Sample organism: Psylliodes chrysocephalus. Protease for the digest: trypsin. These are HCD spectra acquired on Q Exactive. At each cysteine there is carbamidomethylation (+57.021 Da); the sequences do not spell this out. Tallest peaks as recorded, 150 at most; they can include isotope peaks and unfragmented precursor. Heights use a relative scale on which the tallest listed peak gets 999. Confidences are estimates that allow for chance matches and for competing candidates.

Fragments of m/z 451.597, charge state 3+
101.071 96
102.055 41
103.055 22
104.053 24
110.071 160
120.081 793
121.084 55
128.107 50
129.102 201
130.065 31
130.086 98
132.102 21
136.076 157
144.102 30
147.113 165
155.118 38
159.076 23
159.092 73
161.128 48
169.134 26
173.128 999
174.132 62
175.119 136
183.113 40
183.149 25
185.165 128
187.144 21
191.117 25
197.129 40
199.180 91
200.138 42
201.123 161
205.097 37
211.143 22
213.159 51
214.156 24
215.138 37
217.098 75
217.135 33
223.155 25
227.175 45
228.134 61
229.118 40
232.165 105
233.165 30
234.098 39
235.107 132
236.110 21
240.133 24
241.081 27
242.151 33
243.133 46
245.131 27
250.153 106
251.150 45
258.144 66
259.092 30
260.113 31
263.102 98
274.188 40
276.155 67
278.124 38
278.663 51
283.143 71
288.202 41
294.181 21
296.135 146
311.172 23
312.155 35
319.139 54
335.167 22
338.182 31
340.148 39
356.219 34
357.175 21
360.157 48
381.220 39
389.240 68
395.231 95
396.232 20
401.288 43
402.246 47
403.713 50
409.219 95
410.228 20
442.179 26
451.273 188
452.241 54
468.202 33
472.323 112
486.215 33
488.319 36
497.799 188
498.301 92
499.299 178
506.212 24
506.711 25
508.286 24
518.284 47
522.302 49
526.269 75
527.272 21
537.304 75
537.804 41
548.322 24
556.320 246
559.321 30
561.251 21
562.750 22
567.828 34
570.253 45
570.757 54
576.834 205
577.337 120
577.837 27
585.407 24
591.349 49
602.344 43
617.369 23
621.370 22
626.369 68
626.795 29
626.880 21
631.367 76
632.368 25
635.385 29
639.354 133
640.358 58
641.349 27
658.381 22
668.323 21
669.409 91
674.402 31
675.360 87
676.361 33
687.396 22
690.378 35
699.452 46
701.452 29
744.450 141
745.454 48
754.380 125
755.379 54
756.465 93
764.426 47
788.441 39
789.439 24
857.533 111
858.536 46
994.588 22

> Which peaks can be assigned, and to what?
147.113: y1 +K; 276.155: y2 +E; 389.240: y3 +L; 518.284: y4 +E; 631.367: y5 +L; 744.450: y6 +L; 857.533: y7 +L; 994.588: y8 +H; 497.799: y8++; 548.322: y9++ +T; 576.834: y10++ +G; 626.369: y11++ +V; 201.123: b2 +TV; 258.144: b3 +G; 129.102: y1-H2O; 130.086: y1-NH3; 567.828: y10-H2O++; 617.369: y11-H2O++; 183.113: b2-H2O; 240.133: b3-H2O; 173.128: a2; 278.124: int GTH-H2O; 296.135: int GTH; 356.219: int LLE; 409.219: int GTHL; 102.055: imm(E); 110.071: imm(H); 174.132: a2 iso1; 498.301: y8++ iso1; 577.337: y10++ iso1; 577.837: y10++ iso2; 632.368: y5 iso1; 745.454: y6 iso1; 858.536: y7 iso1

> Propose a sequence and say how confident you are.
TVGTHLLLELEK
Estimated probability: 99%
Another precursor seems to contribute: DNWSIIR/2 at m/z 452.24, with 175.119: y1; 288.202: y2; 401.288: y3; 488.319: y4; 674.402: y5; 788.441: y6